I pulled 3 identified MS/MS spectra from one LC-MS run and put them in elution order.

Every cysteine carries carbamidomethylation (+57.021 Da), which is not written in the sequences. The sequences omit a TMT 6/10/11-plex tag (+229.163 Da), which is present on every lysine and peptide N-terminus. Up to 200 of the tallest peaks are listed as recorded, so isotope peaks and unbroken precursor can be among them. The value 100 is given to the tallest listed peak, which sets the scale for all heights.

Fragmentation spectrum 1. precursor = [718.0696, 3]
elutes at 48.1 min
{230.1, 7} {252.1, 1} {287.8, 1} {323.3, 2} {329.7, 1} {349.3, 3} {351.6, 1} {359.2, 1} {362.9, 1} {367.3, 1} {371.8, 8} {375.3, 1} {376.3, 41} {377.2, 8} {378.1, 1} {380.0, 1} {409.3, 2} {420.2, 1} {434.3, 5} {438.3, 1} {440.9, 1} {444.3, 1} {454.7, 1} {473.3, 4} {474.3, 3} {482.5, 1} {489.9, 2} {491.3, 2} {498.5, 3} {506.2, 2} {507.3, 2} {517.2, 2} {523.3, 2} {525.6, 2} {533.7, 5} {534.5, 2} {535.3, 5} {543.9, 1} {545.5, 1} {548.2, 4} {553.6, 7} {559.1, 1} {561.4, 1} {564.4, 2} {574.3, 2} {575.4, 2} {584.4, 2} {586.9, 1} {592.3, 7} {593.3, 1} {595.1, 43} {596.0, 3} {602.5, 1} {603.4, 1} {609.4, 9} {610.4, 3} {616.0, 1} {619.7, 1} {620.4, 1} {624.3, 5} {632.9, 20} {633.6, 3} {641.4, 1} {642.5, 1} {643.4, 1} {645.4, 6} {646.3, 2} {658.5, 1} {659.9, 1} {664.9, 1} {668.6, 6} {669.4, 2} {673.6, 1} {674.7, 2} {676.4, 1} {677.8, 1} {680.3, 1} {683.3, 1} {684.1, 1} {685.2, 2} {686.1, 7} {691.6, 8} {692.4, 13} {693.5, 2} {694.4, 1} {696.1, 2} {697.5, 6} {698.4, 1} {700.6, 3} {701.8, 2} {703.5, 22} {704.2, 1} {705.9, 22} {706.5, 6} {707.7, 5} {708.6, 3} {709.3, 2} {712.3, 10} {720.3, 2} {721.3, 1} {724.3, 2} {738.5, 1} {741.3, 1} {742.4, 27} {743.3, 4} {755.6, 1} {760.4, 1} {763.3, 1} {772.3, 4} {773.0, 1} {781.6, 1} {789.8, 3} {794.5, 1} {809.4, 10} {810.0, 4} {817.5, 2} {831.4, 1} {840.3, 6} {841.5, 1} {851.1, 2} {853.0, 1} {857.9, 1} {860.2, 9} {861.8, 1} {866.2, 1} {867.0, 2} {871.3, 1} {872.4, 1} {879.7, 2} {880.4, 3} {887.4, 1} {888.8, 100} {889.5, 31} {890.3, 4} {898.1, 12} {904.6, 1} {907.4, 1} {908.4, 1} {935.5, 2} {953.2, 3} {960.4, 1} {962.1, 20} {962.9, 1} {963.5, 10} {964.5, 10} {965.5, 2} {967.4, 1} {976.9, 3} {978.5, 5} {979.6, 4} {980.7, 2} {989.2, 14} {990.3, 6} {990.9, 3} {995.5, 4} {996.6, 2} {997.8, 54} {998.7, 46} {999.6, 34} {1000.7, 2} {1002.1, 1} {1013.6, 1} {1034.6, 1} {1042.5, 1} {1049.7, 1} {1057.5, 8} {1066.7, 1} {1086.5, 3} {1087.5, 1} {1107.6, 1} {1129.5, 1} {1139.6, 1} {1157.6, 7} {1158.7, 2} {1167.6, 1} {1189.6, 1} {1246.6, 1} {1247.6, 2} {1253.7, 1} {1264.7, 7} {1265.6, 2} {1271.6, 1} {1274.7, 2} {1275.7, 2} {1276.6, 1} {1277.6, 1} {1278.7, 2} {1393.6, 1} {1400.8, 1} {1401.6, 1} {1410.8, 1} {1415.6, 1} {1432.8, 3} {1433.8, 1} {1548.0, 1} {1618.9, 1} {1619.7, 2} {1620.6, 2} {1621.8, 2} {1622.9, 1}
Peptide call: FGTGQPAPTAPRPPGDK
ID confidence: 99%
Peak assignments: 349.3 (a1) | 371.8 (y5 2+) | 376.3 (y1) | 434.3 (b2) | 473.3 (y2-H2O) | 491.3 (y2) | 507.3 (a3) | 535.3 (b3) | 548.2 (y3) | 574.3 (b4-H2O) | 592.3 (b4) | 593.3 (b4 isotope) | 632.9 (y10 2+) | 645.4 (y4) | 646.3 (y4 isotope) | 668.6 (y11 2+) | 692.4 (a5) | 705.9 (b12 2+) | 712.3 (precursor-H2O 3+) | 720.3 (b5) | 721.3 (b5 isotope) | 742.4 (y5) | 743.3 (y5 isotope) | 809.4 (y14 2+) | 817.5 (b6) | 860.2 (y15 2+) | 888.8 (y16 2+) | 889.5 (b16 2+) | 978.5 (y7-NH3) | 979.6 (y7-NH3 isotope) | 995.5 (y7) | 996.6 (y7 isotope) | 1086.5 (b9) | 1087.5 (b9 isotope) | 1157.6 (b10) | 1158.7 (b10 isotope) | 1264.7 (y10) | 1265.6 (y10 isotope) | 1432.8 (y12) | 1433.8 (y12 isotope)

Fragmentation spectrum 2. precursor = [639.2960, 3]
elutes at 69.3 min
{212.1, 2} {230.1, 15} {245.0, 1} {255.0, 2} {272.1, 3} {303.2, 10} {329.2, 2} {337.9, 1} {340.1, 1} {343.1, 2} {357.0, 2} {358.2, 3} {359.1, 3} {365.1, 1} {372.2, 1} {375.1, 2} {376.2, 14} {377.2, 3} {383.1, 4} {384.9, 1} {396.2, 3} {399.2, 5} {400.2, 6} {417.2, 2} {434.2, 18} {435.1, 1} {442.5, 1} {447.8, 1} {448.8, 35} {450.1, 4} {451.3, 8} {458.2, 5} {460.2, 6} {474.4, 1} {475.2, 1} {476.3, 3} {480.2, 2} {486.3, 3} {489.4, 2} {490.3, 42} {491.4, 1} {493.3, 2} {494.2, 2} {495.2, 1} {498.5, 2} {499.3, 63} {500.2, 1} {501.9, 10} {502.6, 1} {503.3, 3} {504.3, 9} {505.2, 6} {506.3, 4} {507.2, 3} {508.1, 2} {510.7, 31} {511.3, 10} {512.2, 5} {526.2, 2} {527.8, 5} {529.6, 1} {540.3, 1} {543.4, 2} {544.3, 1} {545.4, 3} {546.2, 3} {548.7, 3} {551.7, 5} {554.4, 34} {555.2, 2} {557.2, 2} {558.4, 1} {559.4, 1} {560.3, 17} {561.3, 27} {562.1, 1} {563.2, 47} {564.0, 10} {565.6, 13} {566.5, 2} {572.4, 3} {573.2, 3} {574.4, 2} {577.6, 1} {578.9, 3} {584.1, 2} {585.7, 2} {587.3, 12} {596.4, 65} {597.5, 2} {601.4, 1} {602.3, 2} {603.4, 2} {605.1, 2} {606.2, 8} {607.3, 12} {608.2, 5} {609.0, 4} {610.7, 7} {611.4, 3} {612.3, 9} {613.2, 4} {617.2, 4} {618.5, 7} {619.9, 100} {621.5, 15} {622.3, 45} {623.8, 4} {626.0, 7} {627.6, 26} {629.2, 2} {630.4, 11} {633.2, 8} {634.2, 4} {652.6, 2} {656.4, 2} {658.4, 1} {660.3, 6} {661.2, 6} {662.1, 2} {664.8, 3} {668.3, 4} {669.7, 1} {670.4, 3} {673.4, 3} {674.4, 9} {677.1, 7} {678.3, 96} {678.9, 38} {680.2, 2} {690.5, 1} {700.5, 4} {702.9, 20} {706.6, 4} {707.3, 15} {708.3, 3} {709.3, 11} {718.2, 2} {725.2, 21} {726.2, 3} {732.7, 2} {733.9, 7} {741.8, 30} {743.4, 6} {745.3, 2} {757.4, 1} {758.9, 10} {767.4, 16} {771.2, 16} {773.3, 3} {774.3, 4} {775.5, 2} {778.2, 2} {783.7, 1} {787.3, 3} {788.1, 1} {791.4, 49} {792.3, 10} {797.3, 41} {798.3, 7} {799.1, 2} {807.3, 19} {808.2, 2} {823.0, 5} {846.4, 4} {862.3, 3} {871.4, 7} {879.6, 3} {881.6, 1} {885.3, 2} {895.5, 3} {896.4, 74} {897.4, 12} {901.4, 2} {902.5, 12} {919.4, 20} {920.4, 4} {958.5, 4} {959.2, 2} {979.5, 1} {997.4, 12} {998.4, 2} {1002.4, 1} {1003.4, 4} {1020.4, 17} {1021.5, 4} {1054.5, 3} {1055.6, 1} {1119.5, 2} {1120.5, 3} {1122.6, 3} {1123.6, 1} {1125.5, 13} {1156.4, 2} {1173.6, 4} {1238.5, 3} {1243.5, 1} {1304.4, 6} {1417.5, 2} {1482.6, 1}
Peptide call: CDEYVTQLDEMQR
ID confidence: 99%
Peak assignments: 303.2 (y2) | 396.2 (y6 2+) | 434.2 (y3) | 435.1 (y3 isotope) | 448.8 (b5 2+) | 451.3 (y7-H2O 2+) | 490.3 (b6-H2O 2+) | 499.3 (b6 2+) | 501.9 (y8-H2O 2+) | 510.7 (y8 2+) | 554.4 (b7-H2O 2+) | 560.3 (y9 2+) | 563.2 (y4) | 619.9 (b8 2+) | 660.3 (y5-H2O) | 678.3 (y5) | 741.8 (b10 2+) | 791.4 (y6) | 792.3 (y6 isotope) | 797.3 (b4) | 798.3 (b4 isotope) | 807.3 (b11 2+) | 896.4 (b5) | 897.4 (b5 isotope) | 919.4 (y7) | 920.4 (y7 isotope) | 997.4 (b6) | 998.4 (b6 isotope) | 1020.4 (y8) | 1021.5 (y8 isotope) | 1119.5 (y9) | 1125.5 (b7) | 1238.5 (b8)

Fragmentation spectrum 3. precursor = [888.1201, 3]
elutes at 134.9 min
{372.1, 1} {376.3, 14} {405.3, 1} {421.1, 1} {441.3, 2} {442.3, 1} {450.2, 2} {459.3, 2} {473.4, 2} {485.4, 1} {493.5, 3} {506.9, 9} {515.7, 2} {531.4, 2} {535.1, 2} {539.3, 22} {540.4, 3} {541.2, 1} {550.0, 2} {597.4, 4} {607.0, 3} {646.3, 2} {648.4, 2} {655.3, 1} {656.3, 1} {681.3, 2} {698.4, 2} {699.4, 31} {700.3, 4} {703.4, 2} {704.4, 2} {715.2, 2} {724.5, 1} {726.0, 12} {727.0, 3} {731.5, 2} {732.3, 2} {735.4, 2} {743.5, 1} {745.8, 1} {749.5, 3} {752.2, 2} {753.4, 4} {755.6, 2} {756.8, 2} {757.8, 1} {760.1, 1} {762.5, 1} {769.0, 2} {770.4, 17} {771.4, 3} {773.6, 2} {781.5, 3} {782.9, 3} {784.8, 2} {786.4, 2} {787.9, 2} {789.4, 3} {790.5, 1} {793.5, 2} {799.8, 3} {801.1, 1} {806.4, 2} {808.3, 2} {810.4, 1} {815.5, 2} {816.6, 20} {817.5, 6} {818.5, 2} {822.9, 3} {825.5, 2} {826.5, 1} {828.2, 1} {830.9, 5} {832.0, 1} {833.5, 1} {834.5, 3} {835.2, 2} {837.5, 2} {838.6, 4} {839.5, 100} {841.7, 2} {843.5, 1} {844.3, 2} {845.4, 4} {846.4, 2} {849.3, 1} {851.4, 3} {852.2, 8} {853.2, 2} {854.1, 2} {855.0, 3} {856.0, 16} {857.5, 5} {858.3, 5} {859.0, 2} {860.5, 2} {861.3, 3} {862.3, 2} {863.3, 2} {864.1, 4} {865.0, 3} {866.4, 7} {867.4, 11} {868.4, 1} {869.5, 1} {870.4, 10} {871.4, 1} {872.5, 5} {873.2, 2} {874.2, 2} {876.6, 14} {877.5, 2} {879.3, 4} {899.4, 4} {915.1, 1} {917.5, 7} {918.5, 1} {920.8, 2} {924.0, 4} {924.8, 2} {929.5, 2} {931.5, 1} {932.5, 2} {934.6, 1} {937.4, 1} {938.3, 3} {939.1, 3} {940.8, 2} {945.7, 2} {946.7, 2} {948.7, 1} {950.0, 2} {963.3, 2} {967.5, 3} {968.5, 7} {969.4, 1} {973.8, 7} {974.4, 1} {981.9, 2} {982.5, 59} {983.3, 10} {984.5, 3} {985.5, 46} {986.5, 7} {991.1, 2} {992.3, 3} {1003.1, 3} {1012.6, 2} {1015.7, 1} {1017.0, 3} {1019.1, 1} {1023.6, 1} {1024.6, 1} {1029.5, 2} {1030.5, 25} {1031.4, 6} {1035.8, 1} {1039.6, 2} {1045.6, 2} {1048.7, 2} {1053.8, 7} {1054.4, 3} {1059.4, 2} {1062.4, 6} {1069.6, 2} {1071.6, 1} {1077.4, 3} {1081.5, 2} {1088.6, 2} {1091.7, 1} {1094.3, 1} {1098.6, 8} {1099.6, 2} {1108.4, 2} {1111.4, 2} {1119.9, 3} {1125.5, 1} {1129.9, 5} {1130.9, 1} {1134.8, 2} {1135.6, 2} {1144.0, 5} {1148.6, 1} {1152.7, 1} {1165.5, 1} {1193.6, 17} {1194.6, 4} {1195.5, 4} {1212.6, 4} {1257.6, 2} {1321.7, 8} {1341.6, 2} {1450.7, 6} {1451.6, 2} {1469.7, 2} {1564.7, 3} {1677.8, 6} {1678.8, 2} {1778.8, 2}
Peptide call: SVDDGITLYQENITNACYK
ID confidence: 99%
Peak assignments: 376.3 (y1) | 531.4 (b3) | 539.3 (y2) | 540.4 (y2 isotope) | 699.4 (y3) | 700.3 (y3 isotope) | 703.4 (b5) | 726.0 (b11 2+) | 753.4 (y4-NH3) | 770.4 (y4) | 771.4 (y4 isotope) | 782.9 (b12 2+) | 816.6 (b6 or y11 2+) | 839.5 (b13 2+) | 866.4 (y5-H2O) | 867.4 (y5-NH3) | 868.4 (y5-NH3 isotope) | 899.4 (b7-H2O) | 917.5 (b7) | 918.5 (b7 isotope) | 924.0 (y13 2+) | 967.5 (y6-H2O) | 982.5 (b16 2+) | 985.5 (y6) | 986.5 (y6 isotope) | 1030.5 (b8) | 1031.4 (b8 isotope) | 1098.6 (y7) | 1099.6 (y7 isotope) | 1144.0 (b18 2+) | 1193.6 (b9) | 1195.5 (y8-NH3) | 1212.6 (y8) | 1321.7 (b10) | 1341.6 (y9) | 1450.7 (b11) | 1451.6 (b11 isotope) | 1469.7 (y10) | 1564.7 (b12) | 1677.8 (b13) | 1678.8 (b13 isotope) | 1778.8 (b14)

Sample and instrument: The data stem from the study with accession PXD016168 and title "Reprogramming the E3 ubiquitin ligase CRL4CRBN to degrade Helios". The biological source of the sample is Homo sapiens. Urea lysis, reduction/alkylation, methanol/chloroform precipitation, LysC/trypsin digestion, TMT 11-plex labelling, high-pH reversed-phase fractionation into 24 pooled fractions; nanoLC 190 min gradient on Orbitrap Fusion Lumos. Sample conditions: run type: fraction series; strain: Jurkat; material: cells; health: T-cell acute lymphoblastic leukemia cell line; time: 4 hours; tmt channels: vehicle (DMSO) x3, ALV1 1 µM, ALV2 1 µM; fraction: 4. Cleavage enzyme: trypsin. Which instrument and fragmentation? Orbitrap Fusion Lumos and CID. Fragment tolerance: 0.5 m/z.